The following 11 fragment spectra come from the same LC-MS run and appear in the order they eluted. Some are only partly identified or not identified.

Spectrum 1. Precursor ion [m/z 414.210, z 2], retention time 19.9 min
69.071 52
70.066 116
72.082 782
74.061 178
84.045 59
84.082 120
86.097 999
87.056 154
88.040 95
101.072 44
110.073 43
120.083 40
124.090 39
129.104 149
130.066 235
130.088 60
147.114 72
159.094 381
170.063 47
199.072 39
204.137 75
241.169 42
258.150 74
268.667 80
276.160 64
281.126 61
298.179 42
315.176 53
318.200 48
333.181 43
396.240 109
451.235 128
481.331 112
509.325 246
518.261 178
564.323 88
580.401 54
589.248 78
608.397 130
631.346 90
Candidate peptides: none found

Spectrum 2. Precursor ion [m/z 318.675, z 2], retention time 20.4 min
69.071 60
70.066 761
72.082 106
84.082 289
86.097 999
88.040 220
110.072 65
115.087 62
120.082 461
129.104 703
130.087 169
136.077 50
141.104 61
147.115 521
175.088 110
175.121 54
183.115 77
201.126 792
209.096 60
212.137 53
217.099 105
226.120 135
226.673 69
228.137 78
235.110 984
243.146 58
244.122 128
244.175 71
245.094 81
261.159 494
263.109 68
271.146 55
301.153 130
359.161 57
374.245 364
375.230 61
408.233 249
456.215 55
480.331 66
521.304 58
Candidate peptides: no confident match

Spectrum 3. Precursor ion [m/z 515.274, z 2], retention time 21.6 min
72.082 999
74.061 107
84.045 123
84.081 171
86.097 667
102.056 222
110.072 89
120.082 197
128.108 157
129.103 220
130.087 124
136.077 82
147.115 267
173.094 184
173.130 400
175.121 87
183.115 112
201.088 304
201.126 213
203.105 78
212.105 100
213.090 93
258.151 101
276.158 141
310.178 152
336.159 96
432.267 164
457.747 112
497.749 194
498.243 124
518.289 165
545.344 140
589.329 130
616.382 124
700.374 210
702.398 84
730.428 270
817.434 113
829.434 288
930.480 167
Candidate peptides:
1. VTEGSFVYK - 0.65
2. other - 0.35
Assignments: 72.082: immonium V | 173.130: a2 | 147.115: y1 | 102.056: immonium E | 129.103: y1-18 | 201.126: b2 | 700.374: y6 | 120.082: immonium F | 84.081: immonium K-17 | 310.178: y2 | 130.087: y1-17 | 84.045: immonium E-18 | 183.115: b2-18 | 74.061: immonium T | 136.077: immonium Y

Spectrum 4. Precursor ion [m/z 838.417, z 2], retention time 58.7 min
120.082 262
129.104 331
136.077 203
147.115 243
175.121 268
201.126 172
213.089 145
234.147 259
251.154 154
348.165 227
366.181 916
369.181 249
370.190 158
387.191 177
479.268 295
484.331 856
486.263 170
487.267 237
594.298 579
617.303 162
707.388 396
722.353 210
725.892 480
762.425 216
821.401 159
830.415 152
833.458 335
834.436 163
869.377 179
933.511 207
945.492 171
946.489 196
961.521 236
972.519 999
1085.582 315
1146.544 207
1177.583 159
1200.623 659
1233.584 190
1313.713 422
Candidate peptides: no reliable match

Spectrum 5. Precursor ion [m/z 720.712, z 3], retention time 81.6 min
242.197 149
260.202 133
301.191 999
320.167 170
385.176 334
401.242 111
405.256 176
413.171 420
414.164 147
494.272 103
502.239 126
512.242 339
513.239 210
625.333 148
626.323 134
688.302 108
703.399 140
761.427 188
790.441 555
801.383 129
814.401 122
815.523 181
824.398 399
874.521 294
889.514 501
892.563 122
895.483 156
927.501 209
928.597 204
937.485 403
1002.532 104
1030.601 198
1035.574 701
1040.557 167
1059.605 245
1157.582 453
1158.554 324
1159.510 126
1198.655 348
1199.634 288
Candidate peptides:
1. IYHC(+57.02)NINSQGVIC(+57.02)LDILK - 0.85
2. other - 0.15
Modifications: carbamidomethylation on C4 and carbamidomethylation on C13
Chemical formula: C94H154N26O28S2
Assignments: 874.521: y7 | 1030.601: y9 | 761.427: y6 | 260.202: y2 | 801.383: b6 | 688.302: b5
Probably mixed in: VGSHITGGDIYGIVSENSLIK, 3+, precursor 720.39. Ions: 790.441: y7 | 824.398: b9 | 889.514: y8 | 937.485: b10 | 1157.582: b12

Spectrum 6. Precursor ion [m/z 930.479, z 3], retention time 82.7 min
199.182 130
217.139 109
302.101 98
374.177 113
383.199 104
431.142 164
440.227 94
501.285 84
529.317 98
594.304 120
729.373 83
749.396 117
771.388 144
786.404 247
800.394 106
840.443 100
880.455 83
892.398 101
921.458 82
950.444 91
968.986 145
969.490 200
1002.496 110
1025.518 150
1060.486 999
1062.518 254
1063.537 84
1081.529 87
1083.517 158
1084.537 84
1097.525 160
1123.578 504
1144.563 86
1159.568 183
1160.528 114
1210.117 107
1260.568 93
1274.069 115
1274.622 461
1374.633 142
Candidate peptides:
1. DGEELPVIC(+57.02)QSSSGHMHALVLPGVTR - 0.60
2. other - 0.40
Assignments: 1123.578: y21(2+) | 969.490: y18(2+) M+1 | 431.142: b4 | 1025.518: y19(2+) | 968.986: y18(2+) | 302.101: b3 | 529.317: y5 | 880.455: y17-17(2+)

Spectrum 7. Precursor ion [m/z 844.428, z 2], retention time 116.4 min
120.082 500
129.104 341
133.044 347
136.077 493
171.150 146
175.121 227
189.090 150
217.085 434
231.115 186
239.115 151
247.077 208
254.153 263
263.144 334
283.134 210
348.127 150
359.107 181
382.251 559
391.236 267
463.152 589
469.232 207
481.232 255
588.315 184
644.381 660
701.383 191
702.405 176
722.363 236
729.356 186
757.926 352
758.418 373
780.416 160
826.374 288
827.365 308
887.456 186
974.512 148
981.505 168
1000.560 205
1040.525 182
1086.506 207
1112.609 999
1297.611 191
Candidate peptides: unassigned

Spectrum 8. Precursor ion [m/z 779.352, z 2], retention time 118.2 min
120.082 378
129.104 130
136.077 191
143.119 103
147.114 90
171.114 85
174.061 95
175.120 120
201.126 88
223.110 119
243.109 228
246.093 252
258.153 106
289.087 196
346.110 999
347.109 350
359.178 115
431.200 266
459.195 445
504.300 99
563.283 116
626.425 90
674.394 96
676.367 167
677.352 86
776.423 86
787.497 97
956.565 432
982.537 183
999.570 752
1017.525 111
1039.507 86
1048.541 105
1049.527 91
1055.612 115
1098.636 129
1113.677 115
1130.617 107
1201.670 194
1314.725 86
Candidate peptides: none found

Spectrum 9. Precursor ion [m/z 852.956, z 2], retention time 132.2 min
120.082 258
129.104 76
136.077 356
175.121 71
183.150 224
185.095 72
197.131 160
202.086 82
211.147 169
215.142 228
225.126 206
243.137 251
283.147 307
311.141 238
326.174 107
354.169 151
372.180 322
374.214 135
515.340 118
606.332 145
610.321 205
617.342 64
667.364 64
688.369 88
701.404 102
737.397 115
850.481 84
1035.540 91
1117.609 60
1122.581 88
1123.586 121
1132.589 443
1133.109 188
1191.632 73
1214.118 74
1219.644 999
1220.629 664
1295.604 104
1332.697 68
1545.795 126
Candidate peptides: not identified

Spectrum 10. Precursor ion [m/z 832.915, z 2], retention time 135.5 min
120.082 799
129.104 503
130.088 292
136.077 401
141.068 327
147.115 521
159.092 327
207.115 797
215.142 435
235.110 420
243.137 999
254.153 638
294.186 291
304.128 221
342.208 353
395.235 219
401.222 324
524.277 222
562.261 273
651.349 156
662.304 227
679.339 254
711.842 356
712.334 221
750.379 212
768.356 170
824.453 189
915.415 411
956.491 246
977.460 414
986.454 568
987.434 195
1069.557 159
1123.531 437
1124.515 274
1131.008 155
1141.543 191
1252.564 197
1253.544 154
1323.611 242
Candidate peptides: unknown

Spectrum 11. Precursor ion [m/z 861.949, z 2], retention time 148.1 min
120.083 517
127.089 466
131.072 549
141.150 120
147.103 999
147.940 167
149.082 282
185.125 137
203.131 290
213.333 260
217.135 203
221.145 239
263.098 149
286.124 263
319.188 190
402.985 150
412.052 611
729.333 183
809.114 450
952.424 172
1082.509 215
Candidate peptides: no reliable match

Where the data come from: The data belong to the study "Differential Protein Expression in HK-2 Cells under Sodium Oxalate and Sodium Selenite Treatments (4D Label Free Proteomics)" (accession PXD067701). Origin (species): Homo sapiens. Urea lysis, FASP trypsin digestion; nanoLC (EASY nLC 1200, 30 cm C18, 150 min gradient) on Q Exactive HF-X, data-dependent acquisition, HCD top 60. Experimental condition: strain: HK-2; material: cells. Digested with trypsin. These are HCD spectra.